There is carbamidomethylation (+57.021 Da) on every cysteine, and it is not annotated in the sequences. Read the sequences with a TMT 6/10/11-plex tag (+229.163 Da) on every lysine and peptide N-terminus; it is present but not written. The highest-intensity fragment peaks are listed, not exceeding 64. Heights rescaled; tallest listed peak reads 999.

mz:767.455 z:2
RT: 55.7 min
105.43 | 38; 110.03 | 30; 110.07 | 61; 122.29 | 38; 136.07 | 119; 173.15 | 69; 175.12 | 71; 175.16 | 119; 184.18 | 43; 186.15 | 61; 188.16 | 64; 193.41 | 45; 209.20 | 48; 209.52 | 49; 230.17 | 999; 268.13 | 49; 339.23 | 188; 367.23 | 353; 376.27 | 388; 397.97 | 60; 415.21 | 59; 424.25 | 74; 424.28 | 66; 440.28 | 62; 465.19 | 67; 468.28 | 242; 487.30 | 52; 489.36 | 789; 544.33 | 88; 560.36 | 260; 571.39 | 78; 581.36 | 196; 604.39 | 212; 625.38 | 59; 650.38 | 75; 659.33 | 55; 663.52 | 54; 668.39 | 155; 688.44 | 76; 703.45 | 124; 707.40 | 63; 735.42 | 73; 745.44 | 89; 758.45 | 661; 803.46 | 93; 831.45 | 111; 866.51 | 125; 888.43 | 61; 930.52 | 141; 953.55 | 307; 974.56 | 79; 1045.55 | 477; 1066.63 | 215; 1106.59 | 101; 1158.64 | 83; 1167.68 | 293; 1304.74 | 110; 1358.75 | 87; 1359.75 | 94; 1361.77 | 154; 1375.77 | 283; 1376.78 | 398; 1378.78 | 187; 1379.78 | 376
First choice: HTLSYVDIK (0.99)
PTMs: only the fixed ones; Elemental formula: C65[13C]8H118N14[15N]2O19; Calculated monoisotopic mass: 1532.8968 Da; Intensity explained: 63%; Bonds covered: 8 of 8; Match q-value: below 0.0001; Protein match: Succinate dehydrogenase [ubiquinone] flavoprotein subunit, mitochondrial (SDHA, A0ABI7VTC6); Observed mass: 1532.895 Da; Order not fixed by the main ion series: none
Interpreted peaks: 376.27 y1, 489.36 y2, 604.39 y3, 703.45 y4, 866.51 y5, 953.55 y6, 1066.63 y7, 1167.68 y8, 367.23 b1, 468.28 b2, 581.36 b3, 668.39 b4, 831.45 b5, 930.52 b6, 1045.55 b7, 1158.64 b8, 650.38 b4-H2O, 339.23 a1, 440.28 a2, 803.46 a5, 758.45 parent-H2O^2, 465.19 internal SYVD, 110.07 imm. H, 136.07 imm. Y, 230.17 whole tag

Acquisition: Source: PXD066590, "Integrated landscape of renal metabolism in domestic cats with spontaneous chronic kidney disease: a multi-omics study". Organism: Felis catus. The sample: material: kidney cortex. Peptides were generated by digestion with trypsin. The instrument used was Orbitrap Fusion Lumos.